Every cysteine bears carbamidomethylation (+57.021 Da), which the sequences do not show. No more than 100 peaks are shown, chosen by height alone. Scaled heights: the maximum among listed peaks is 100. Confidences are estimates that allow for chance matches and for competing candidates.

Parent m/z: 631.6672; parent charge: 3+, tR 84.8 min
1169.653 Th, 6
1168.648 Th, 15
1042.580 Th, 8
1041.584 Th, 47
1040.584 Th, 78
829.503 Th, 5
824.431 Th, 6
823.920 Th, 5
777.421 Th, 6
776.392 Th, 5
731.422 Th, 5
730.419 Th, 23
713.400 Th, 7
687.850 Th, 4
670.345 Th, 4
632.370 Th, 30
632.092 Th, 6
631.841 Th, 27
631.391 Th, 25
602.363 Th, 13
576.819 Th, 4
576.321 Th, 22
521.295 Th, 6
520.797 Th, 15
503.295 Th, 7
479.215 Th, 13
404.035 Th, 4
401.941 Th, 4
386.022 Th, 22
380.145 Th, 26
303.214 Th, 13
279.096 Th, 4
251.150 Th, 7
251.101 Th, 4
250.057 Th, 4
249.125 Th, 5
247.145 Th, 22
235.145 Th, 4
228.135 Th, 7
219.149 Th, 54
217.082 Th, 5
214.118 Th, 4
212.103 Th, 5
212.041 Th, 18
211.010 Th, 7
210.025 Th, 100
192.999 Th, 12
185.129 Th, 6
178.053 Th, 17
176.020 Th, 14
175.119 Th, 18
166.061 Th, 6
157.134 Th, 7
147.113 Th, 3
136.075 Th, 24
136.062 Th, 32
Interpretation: VFTDYVQPNVQVAEKR
Est. probability: 99%
Calculated mass: 1891.9792 Da
Mass error: +0.3 ppm
Explained intensity: 55%
Backbone bonds with an ion: 9 of 15
Protein: Methionine ABC transporter substrate-binding protein (PA3931, Q9HX85)
Location: 55-70
Organism: Pseudomonas aeruginosa
Measured neutral mass: 1891.980 Da
Order not shown by the fragments: V1-F2, T3-V6, P8-N9, A13-E14
Fragment annotation: 136.075 imm. Y, 175.119 y1, 212.103 int(PN), 214.118 int(NV), 217.082 int(TD), 219.149 a2, 228.135 int(VQ), 247.145 b2, 249.125 int(FT), 251.101 int(DY-CO), 279.096 int(DY), 303.214 y2, 380.145 int(TDY), 479.215 int(TDYV), 503.295 y4, 520.797 y9²⁺, 521.295 y9²⁺+i, 576.321 y10-NH3²⁺, 576.819 y10-NH3²⁺+i, 602.363 y5, 713.400 y6-NH3, 730.419 y6, 731.422 y6+i, 823.920 y14²⁺, 829.503 y7, 1040.584 y9, 1041.584 y9+i, 1042.580 y9+2i, 1168.648 y10, 1169.653 y10+i

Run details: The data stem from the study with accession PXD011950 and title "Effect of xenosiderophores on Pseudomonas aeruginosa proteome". In terms of species, the sample is from Pseudomonas aeruginosa PAO1. Sample details: strain: PAO1; material: cell lysate; medium: iron-starvation medium. The proteins underwent trypsin digestion. Instrument for these spectra: Q Exactive.